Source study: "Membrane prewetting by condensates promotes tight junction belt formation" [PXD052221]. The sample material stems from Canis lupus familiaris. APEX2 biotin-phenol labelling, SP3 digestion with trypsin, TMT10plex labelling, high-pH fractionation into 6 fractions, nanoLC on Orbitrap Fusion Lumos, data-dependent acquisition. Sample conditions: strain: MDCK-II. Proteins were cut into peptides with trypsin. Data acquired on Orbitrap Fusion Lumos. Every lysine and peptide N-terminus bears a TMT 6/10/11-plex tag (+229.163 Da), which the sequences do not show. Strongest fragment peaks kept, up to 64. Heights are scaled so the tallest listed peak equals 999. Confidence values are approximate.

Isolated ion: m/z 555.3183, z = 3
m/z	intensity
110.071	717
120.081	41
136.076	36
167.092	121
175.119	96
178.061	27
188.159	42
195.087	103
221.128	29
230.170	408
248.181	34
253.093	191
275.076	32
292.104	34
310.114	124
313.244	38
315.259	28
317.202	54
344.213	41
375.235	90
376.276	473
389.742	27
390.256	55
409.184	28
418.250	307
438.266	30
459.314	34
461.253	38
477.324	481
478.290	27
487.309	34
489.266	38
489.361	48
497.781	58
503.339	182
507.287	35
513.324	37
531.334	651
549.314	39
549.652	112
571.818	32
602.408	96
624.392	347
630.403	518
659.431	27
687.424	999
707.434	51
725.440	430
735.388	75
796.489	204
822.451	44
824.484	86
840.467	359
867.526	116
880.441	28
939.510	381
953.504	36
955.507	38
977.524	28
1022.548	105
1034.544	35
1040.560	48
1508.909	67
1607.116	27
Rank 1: STLVGHDTFTK
Confidence: 0.99
Calculated monoisotopic mass: 1662.9347 Da | Explained intensity: 86% | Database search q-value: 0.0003 | Protein match: Streptavidin (P22629) | Protein positions: 146-156 | Protein's organism: Streptomyces avidinii
Peak identities: 376.276 y1, 477.324 y2, 624.392 y3, 725.440 y4, 840.467 y5, 977.524 y6, 489.266 y6++, 1034.544 y7, 317.202 b1, 418.250 b2, 531.334 b3, 630.403 b4, 687.424 b5, 824.484 b6, 939.510 b7, 1040.560 b8, 459.314 y2-H2O, 707.434 y4-H2O, 822.451 y5-H2O, 513.324 b3-H2O, 461.253 b7-H2O++, 1022.548 b8-H2O, 390.256 a2, 503.339 a3, 602.408 a4, 659.431 a5, 796.489 a6, 549.314 prec-H2O+++, 167.092 int GH-CO, 195.087 int GH, 253.093 int HD, 310.114 int GHD, 409.184 int VGHD, 110.071 imm. H, 120.081 imm. F, 230.170 cleaved tag